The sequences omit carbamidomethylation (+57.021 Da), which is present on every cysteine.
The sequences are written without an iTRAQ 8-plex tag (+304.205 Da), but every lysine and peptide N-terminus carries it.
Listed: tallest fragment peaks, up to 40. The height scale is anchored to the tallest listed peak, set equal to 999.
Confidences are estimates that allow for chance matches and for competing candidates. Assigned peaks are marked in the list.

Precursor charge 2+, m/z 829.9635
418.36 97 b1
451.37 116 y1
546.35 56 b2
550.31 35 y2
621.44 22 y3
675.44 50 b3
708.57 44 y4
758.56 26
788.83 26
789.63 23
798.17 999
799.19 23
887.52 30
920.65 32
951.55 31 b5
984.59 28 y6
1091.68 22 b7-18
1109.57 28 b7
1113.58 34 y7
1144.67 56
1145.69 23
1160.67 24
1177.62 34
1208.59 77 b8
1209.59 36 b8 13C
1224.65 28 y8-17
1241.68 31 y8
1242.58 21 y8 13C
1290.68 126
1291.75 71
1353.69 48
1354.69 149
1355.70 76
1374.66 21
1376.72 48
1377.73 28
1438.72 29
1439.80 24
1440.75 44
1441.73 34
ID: LQEM[+15.9949]ESAVK
Probability: 99%
Elemental formula: C57[13C]14H123N17[15N]2O23S
Error: -2.8 ppm
Explained intensity: 27%
Cleavages seen: 7 of 8
From protein: Myosin-9 (Myh9, Q62812)
Position in protein: 1795-1803
Residues whose order the peaks leave open: M4-E5

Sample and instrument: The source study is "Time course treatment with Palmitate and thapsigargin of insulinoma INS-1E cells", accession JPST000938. This one is from Rattus rattus. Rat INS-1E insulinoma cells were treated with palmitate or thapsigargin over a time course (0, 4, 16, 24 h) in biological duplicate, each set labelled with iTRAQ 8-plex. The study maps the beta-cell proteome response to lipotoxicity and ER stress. Experimental condition: material: INS-1E insulinoma cells; strain: INS-1E. The proteins were cleaved with trypsin. The fragmentation method was CID, and the measurements were made on LTQ Orbitrap Velos. Fragment masses are of low resolution, good to about 0.5 m/z.